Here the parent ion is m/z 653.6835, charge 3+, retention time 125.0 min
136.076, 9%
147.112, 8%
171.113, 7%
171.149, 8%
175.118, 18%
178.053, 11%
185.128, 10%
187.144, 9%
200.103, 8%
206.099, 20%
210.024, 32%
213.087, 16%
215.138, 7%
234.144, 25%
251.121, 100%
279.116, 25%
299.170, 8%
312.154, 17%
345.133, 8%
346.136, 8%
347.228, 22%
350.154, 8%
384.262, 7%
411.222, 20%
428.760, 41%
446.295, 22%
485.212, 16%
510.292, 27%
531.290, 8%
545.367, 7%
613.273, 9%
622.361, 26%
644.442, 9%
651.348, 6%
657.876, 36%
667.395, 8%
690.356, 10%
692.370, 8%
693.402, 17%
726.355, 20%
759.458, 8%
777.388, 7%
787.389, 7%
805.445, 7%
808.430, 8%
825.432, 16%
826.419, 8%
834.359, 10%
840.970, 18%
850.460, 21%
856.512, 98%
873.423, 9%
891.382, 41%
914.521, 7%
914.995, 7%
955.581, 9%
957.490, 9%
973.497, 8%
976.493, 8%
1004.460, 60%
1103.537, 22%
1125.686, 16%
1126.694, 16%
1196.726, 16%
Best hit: MFAFEHAGIVPDVVVLSK, firm
Modifications: none
Molecular formula: C92H143N21O24S
Monoisotopic mass: 1958.0336 Da
Matched intensity: 63%
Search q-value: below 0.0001
Protein match: L-2,4-diaminobutyrate:2-ketoglutarate 4-aminotransferase, PvdH (pvdH, Q9I168)
Order taken from the database: M1-F2, F4-E5
What each peak is: {"y1": 147.112, "internal GI": 171.113, "internal PD": 213.087, "y4-NH3^2": 215.138, "y2": 234.144, "a2": 251.121, "b2": 279.116, "internal VPD": 312.154, "y3": 347.228, "b3": 350.154, "internal VPDV": 411.222, "y8^2": 428.760, "y4": 446.295, "internal AFEH": 485.212, "internal PDVVV": 510.292, "y5": 545.367, "y6": 644.442, "y13^2": 667.395, "y7": 759.458, "y15^2": 805.445, "b7": 834.359, "y16^2": 840.970, "y8": 856.512, "b8": 891.382, "y9": 955.581, "b9": 1004.460, "b10": 1103.537, "y11": 1125.686, "y11 13C": 1126.694, "y12": 1196.726}

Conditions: Species sampled: Pseudomonas aeruginosa PAO1. The study asks how Pseudomonas aeruginosa changes its proteome when it senses siderophores made by other microbes (xenosiderophores). PAO1 was grown under iron starvation with or without different xenosiderophores, and cell lysates were analysed by shotgun proteomics in biological triplicates. The sample: strain: PAO1; material: cell lysate; medium: iron-starvation medium. The protein sample was treated with trypsin for digestion. Data were collected on Q Exactive.